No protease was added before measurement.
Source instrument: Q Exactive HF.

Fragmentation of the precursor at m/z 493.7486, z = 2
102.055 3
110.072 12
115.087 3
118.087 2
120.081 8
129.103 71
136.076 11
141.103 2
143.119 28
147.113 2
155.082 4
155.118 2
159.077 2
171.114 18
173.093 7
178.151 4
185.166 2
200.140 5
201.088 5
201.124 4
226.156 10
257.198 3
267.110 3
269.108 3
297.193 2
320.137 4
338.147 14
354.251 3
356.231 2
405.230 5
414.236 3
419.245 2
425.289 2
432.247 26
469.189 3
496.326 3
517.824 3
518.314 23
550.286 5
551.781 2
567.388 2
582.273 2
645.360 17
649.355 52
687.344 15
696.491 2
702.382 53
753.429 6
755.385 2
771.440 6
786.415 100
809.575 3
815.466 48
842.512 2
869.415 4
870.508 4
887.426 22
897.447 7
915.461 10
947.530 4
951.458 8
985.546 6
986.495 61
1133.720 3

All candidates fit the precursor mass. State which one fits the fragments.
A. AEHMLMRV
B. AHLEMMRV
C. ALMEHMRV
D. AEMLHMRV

A
Matching the b and y ions to the spectrum gives 11 for A, 5 for B, 5 for C and 7 for D.

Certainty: very high
Fragment annotation: 118.087 (y1); 405.230 (y3); 518.314 (y4); 649.355 (y5); 786.415 (y6); 915.461 (y7); 201.088 (b2); 338.147 (b3); 469.189 (b4); 582.273 (b5); 869.415 (b7); 897.447 (y7-H2O); 320.137 (b3-H2O); 173.093 (a2); 986.495 (precursor); 102.055 (imm(E)); 110.072 (imm(H))